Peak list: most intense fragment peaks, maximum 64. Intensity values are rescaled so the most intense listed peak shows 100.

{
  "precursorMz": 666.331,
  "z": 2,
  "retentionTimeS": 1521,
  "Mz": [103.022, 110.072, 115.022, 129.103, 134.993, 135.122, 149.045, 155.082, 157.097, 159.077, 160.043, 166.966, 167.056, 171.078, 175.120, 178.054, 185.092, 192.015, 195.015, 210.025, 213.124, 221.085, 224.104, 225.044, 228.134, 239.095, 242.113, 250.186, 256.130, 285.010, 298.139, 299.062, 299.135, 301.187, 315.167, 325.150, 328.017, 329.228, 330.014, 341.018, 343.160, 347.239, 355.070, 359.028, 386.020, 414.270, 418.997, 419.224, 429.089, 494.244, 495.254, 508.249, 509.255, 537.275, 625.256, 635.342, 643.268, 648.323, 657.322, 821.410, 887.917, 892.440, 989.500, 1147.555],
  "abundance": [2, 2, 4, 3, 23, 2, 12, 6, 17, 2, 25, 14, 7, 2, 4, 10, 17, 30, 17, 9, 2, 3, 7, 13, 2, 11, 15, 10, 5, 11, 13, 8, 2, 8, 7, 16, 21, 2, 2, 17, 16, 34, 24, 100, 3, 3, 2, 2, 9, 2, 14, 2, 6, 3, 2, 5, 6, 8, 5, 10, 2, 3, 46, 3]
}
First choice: SPGTPAGEGSGSPPK[Label:13C(6)]
Assignment confidence: 0.99
Modifications: a heavy SILAC label on K15
Elemental formula: C49[13C]6H88N16O22
Monoisotopic mass: 1330.6460 Da
Intensity explained: 34%
Cleavages seen: 8 of 14
Species: Mus musculus
Precursor neutral mass: 1330.647 Da
Ion assignments: 989.500 is y11, 347.239 is y3, 157.097 is a2, 185.092 is b2, 325.150 is b4-H2O, 343.160 is b4, 242.113 is b3, 495.254 is y11^2, 250.186 is y2, 821.410 is y9, 224.104 is b3-H2O, 315.167 is a4, 256.130 is internal-PGT, 635.342 is y7, 657.322 is p-H2O^2, 892.440 is y10, 135.122 is y1-H2O, 329.228 is y3-H2O

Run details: The sample is from Mus musculus. The study asks whether TET1 has catalytic activity-independent functions at bivalent genes in mouse embryonic stem cells by mapping its protein interactome. FLAG-tagged TET1 immunoprecipitates were compared with empty-vector immunoprecipitates by SILAC, in two label-swapped biological replicates. The sample: material: embryonic stem cells; silac mix: Tet1 FLAG IP (light) vs empty vector IP (heavy). The proteins underwent trypsin digestion. Precursors were fragmented using HCD; instrument: LTQ Orbitrap Velos.